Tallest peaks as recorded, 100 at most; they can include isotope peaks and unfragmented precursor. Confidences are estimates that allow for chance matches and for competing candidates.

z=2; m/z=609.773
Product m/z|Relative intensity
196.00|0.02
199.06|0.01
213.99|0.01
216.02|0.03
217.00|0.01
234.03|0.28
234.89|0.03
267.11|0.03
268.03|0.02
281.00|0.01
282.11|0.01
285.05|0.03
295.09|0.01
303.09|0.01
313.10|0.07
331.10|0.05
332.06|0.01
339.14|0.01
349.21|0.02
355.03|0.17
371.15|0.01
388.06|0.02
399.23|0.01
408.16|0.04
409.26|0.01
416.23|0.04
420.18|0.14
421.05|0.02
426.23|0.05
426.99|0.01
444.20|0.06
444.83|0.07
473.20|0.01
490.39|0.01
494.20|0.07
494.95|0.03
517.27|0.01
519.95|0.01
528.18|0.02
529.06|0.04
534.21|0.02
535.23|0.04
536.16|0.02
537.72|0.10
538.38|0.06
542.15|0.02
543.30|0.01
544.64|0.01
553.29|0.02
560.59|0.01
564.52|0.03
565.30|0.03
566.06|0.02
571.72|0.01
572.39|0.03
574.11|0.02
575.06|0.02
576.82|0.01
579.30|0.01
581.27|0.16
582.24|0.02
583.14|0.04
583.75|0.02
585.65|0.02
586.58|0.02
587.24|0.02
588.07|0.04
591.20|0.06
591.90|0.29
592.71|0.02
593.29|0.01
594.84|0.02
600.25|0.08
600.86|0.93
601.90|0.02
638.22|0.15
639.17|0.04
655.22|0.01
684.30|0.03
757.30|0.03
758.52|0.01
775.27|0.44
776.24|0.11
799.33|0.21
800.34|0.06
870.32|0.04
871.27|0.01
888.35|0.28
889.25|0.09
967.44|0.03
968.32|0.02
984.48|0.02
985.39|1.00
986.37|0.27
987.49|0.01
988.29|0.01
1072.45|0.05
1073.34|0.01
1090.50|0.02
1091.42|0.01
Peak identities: 234.03 is y2 +SK, 420.18 is y4 +AD, 535.23 is y5 +D, 638.22 is y6 +C, 775.27 is y7 +H, 888.35 is y8 +I, 444.83 is y8++, 494.20 is y9++ +V, 537.72 is y10++ +S, 444.20 is b5, 581.27 is b6 +H, 684.30 is b7 +C, 799.33 is b8 +D, 985.39 is b10 +AD, 1072.45 is b11 +S, 216.02 is y2-H2O, 757.30 is y7-H2O, 313.10 is b4-H2O, 426.23 is b5-H2O, 967.44 is b10-H2O, 416.23 is a5, 600.86 is parent-H2O++, 421.05 is y4 M+1, 582.24 is b6 M+1, 639.17 is y6 M+1, 776.24 is y7 M+1, 800.34 is b8 M+1, 889.25 is y8 M+1, 968.32 is b10-H2O M+1, 986.37 is b10 M+1, 1073.34 is b11 M+1
Match: GSSVIHCDADSK (99%)
Modified residues: none | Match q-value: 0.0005 | Residues whose order the peaks leave open: G1-S2, A9-D10

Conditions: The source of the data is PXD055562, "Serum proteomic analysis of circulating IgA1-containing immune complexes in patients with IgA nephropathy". Species: Homo sapiens. The digest was prepared with trypsin. Mass spectrometer: LTQ Orbitrap Velos. Fragments were measured at unit resolution, so match them within 0.5 m/z.